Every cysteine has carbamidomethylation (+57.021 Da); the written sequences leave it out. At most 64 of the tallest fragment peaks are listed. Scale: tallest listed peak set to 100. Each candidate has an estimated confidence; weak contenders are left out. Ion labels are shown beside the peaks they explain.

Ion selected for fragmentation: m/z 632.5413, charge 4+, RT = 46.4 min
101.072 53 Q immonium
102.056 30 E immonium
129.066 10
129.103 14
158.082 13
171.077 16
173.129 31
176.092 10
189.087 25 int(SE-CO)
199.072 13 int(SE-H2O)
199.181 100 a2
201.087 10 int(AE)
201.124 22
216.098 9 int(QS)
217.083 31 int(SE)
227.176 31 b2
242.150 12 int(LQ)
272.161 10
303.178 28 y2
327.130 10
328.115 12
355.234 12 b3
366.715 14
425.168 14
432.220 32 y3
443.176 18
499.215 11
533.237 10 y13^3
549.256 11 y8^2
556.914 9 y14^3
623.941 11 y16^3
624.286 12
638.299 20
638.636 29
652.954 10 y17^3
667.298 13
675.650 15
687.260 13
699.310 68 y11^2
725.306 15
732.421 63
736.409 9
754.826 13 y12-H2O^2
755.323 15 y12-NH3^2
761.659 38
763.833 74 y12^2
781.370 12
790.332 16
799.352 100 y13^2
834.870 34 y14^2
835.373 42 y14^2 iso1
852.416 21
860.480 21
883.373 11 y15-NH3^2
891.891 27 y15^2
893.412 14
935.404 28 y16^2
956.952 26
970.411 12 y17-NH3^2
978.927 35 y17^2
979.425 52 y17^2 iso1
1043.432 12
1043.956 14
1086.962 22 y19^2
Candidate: LLQSESSNAAEGNEQRHEDEQR
Match confidence: 99%
Other contenders: none found
Formula: C99H159N35O43; Theoretical neutral mass: 2526.1331 Da; Matched intensity: 63%; Protein match: High mobility group protein 20A (HMG20A, Q9NP66); Protein's organism: Homo sapiens

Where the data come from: The sample analysed here came from Homo sapiens. Sample conditions: material: cultured cells; method: SILAC triplex (light, medium, heavy), Q Exactive HCD DDA; mixed cell types: embryonic stem cells, embryonic stem cell-derived MSC, bone marrow-derived MSC; extract: chromatin-bound protein fraction; fraction: 1. The spectra were recorded with HCD fragmentation.